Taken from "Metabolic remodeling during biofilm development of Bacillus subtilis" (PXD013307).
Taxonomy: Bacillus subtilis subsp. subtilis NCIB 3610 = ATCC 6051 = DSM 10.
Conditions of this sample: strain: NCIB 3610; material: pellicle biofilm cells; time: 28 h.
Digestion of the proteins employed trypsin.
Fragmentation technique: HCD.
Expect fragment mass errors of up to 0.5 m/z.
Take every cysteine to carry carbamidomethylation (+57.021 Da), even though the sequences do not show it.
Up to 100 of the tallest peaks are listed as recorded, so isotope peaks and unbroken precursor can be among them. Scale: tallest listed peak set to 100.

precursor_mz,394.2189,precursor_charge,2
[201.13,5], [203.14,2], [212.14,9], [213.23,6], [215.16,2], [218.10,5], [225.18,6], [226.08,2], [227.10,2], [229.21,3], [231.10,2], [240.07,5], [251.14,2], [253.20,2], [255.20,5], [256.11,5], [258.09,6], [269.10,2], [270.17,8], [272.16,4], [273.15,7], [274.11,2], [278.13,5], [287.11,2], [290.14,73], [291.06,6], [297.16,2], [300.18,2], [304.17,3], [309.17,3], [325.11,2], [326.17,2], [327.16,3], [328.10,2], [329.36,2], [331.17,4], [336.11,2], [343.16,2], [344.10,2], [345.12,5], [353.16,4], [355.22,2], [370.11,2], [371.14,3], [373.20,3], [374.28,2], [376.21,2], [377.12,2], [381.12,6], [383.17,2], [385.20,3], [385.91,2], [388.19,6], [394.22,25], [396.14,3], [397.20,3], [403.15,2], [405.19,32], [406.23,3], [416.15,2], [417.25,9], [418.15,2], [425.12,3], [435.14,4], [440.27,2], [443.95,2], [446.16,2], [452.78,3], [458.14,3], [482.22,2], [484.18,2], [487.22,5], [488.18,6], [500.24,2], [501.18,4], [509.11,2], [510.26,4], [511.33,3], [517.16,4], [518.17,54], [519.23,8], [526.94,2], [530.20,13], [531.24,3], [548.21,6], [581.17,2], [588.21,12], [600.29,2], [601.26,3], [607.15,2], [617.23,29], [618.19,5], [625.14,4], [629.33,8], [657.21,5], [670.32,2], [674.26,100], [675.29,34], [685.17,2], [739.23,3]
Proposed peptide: LGVIDDR
Probability correct: 0.99
Mods: none
Formula: C33H58N10O12
Calculated mass: 786.4236 Da
Error: -0.4 ppm
Explained intensity: 52%
Bonds covered: 5 of 6
Protein: Prephenate dehydrogenase (tyrA, P20692)
Protein's organism: Bacillus subtilis
What each peak is: 290.14: y2, 405.19: y3, 518.17: y4, 617.23: y5, 674.26: y6, 270.17: b3, 500.24: y4-H2O, 501.18: y4-NH3, 406.23: y3 13C, 519.23: y4 13C, 618.19: y5 13C, 675.29: y6 13C